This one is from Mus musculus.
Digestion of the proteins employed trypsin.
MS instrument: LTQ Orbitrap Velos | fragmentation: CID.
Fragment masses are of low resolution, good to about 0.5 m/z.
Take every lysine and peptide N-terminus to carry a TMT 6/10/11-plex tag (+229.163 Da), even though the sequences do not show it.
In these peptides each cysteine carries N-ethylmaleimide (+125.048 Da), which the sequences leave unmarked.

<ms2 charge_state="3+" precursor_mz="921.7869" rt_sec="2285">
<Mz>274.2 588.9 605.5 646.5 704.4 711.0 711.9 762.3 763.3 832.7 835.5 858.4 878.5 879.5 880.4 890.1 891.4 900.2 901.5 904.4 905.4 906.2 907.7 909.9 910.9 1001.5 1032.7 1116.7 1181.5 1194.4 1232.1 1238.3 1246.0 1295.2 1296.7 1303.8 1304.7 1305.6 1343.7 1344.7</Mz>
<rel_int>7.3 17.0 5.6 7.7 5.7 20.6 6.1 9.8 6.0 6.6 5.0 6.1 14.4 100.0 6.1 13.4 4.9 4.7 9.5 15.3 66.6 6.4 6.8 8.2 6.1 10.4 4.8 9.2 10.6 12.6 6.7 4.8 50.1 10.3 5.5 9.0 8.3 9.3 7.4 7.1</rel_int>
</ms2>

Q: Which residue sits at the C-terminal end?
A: Arginine (R)

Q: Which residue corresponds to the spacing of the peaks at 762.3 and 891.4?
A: The residue matching the gap of 129.1 is glutamate (E), residue mass 129.0.

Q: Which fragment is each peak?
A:
274.2 → y2
762.3 → y6
891.4 → y7
588.9 → y9++
646.5 → y10++
711.0 → y11++
909.9 → y15++
1194.4 → y20++
605.5 → b3
704.4 → b4
1032.7 → b7
1343.7 → b10
1001.5 → b15++
1116.7 → b17++
1181.5 → b18++
1246.0 → b19++
1295.2 → b20++
763.3 → y6 isotope
1344.7 → b10 isotope

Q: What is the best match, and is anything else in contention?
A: FNNVQLSPVDEDREETEEEVR
Posterior probability: 0.99